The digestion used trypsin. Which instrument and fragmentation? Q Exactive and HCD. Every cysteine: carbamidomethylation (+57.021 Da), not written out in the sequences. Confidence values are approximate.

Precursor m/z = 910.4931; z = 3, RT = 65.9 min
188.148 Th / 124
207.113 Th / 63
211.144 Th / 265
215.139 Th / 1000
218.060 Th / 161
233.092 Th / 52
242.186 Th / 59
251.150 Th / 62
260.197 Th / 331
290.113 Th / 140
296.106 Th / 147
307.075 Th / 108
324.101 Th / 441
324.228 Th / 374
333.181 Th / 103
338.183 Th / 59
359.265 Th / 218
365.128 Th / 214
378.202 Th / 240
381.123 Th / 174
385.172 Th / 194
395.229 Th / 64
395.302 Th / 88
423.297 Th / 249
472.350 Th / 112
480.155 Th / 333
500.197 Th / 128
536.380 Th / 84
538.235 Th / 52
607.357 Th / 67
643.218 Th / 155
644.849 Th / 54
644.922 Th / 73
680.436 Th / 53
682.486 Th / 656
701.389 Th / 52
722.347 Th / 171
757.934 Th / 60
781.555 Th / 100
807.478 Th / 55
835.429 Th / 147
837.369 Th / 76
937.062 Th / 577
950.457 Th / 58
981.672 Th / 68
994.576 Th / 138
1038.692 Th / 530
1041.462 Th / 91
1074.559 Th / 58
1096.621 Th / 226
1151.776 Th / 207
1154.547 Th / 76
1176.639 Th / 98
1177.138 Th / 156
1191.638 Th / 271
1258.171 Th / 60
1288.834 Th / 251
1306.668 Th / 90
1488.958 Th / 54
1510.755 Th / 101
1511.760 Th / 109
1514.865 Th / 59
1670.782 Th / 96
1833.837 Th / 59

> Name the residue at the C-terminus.
Lysine, written K.

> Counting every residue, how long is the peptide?
Length: 25 residues.

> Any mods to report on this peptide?
No.

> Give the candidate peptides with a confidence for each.
1. TLYCGFDPTADSLHIGSLVPLLVLK (99%)

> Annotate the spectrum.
{"260.197": "y2 +LK", "359.265": "y3 +V", "472.350": "y4 +L", "682.486": "y6 +PL", "781.555": "y7 +V", "981.672": "y9 +SL", "1038.692": "y10 +G", "1151.776": "y11 +I", "1288.834": "y12 +H", "644.922": "y12++", "1488.958": "y14 +SL", "937.062": "y18++", "994.576": "y19++ +D", "1096.621": "y21++ +GF", "1176.639": "y22++ +C", "1258.171": "y23++ +Y", "215.139": "b2 +TL", "378.202": "b3 +Y", "538.235": "b4 +C", "242.186": "y2-H2O", "211.144": "internal PL", "218.060": "internal CG", "251.150": "internal LH", "296.106": "internal YC-CO", "324.101": "internal YC", "324.228": "internal PLL", "338.183": "internal SLH", "365.128": "internal CGF", "381.123": "internal YCG", "385.172": "internal DPTA", "423.297": "internal LVPL", "480.155": "internal CGFD", "536.380": "internal PLLVL", "1177.138": "y22++ isotope"}

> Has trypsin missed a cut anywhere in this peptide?
None were missed.